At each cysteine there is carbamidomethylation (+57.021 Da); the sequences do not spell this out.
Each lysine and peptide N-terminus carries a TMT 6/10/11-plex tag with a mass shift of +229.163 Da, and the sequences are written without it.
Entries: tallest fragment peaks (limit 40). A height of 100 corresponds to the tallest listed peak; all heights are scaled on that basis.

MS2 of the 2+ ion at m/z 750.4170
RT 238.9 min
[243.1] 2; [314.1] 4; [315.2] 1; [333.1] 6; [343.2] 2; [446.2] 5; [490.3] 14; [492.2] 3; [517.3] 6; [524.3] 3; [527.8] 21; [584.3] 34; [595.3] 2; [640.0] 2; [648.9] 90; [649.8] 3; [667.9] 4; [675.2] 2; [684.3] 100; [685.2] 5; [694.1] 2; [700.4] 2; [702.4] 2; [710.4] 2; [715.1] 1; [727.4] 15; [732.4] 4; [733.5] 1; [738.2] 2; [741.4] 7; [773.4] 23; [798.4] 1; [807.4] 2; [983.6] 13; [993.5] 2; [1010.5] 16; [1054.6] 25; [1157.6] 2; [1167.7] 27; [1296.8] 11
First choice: LFPDAPLALEAN (0.99)
Modifications: only the fixed ones; Formula: C67[13C]4H111N14[15N]O20; Calculated monoisotopic mass: 1498.8234 Da; Mass error: -2.7 ppm; Bonds covered: 8 of 11; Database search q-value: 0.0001; Protein: Interleukin enhancer-binding factor 3 (Ilf3, Q9JIL3); Position in protein: 588-599; Taxon: Rattus norvegicus
What each peak is:
333.1  y3
343.2  b1
446.2  y4
490.3  b2
517.3  y5
684.3  b4-H2O
685.2  b4-H2O 13C
702.4  b4
710.4  y7-NH3
727.4  y7
741.4  parent-H2O++
773.4  b5
983.6  b7
993.5  y10-NH3
1010.5  y10
1054.6  b8
1157.6  y11
1167.7  b9
1296.8  b10

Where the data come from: Sampled organism(s): Rattus norvegicus. Recorded for this sample: strain: Han Wistar (RjHan:WI); time: 12 weeks on diet; diet: CDAA and CSAA animals mixed in one TMT plex. The enzyme used for digestion was trypsin. Instrument used: Orbitrap Fusion Lumos. Fragmentation used: CID. Expect fragment mass errors of up to 0.5 m/z.